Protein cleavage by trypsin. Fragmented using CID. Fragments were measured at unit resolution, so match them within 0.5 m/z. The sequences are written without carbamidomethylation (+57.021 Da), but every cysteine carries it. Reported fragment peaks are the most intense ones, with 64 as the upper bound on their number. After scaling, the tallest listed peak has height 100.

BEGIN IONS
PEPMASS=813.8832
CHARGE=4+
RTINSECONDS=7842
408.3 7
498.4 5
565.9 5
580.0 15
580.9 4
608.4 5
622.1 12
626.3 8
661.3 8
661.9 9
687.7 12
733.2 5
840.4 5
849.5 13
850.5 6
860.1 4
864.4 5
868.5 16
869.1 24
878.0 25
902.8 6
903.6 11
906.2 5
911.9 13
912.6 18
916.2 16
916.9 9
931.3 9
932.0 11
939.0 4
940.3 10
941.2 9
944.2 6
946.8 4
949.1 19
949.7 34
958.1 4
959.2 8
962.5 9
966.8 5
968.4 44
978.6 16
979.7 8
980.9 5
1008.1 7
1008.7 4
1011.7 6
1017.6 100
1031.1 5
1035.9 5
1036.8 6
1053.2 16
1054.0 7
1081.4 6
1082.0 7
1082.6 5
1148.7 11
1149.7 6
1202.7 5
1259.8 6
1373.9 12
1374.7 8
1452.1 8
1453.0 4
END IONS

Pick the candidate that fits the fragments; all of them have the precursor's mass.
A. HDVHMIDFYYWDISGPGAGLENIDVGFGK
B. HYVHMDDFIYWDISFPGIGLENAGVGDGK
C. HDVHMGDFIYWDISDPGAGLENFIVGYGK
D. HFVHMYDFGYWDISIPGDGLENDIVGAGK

The peptide is HDVHMIDFYYWDISGPGAGLENIDVGFGK (A).

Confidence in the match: 0.99
Peaks accounted for: 408.3 -> y4 | 498.4 -> b8++ | 580.0 -> b9++ | 661.3 -> b10++ | 687.7 -> y14++ | 849.5 -> y8 | 850.5 -> y8 iso1 | 868.5 -> b13++ | 878.0 -> b23+++ | 911.9 -> b14++ | 916.2 -> b24+++ | 940.3 -> b15++ | 966.8 -> y19++ | 968.4 -> b26+++ | 978.6 -> y9 | 979.7 -> y9 iso1 | 1017.6 -> b17++ | 1053.2 -> b18++ | 1148.7 -> y11 | 1149.7 -> y11 iso1